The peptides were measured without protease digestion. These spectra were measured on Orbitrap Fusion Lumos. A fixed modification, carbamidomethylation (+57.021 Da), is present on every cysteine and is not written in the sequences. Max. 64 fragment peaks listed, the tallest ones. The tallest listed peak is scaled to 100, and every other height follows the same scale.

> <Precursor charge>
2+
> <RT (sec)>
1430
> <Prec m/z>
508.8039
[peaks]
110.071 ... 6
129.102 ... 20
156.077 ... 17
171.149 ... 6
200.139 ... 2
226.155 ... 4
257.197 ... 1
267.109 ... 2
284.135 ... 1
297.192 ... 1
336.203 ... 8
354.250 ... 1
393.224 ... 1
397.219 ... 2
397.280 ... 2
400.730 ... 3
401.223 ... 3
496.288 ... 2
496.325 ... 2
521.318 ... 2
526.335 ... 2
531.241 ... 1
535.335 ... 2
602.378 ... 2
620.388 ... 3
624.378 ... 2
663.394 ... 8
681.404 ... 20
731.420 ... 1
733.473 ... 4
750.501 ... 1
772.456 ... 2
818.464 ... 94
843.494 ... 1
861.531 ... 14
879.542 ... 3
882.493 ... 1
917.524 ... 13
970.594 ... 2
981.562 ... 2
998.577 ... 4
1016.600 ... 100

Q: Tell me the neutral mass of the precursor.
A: A neutral mass of 1015.593 Da follows from (m/z − 1.00728) × 2.

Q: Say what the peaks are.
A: 110.071 is imm. H; 156.077 is y1; 171.149 is a2; 267.109 is y2-NH3; 284.135 is y2; 336.203 is b3; 393.224 is b4; 397.219 is y3; 401.223 is y7-NH3++; 496.288 is y4; 521.318 is b5; 602.378 is b6-H2O; 620.388 is b6; 624.378 is y5; 681.404 is y6; 733.473 is b7; 818.464 is y7; 861.531 is b8; 917.524 is y8; 1016.600 is parent

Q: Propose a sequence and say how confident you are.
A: {"VVHGKVLQH": 0.99}